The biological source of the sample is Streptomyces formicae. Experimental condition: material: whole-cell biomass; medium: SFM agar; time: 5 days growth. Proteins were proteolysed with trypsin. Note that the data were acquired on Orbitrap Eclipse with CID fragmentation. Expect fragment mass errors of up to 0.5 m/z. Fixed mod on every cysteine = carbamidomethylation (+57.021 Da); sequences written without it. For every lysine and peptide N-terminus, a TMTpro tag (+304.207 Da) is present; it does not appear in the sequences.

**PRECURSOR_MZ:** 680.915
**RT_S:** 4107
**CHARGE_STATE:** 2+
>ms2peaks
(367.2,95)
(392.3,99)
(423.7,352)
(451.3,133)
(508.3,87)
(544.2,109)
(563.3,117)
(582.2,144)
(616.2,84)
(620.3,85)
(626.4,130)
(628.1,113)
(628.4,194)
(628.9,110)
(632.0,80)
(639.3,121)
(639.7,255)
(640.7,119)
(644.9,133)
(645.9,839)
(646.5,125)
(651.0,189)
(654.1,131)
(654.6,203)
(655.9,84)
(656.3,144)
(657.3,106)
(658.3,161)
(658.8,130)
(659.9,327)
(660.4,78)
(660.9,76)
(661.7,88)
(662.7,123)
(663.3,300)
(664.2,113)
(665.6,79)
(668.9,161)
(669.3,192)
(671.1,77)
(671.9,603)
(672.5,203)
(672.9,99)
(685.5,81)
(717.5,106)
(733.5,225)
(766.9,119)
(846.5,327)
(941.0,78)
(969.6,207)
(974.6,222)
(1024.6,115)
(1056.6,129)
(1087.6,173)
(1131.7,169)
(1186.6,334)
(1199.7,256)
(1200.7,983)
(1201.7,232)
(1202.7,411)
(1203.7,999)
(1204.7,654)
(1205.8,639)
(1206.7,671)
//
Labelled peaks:
y5	628.4
y6 +G	685.5
y9 +GNL	969.6
b1 +S	392.3
b3 +GN	563.3
b5 +LG	733.5
b6 +L	846.5
b7 +Q	974.6
b8 +I	1087.6
b9 +V	1186.6
b4-H2O	658.3
precursor-H2O 2+	671.9
ID: SGNLGLQIVR (confident, 99%)
Molecular formula: C53[13C]7H106N16[15N]2O17
Calculated monoisotopic mass: 1359.8159 Da
Matched intensity: 19%
Cleavages seen: 8 of 9
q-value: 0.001
Organism: Streptomyces formicae
Neutral mass: 1359.815 Da
Order taken from the database: G2-N3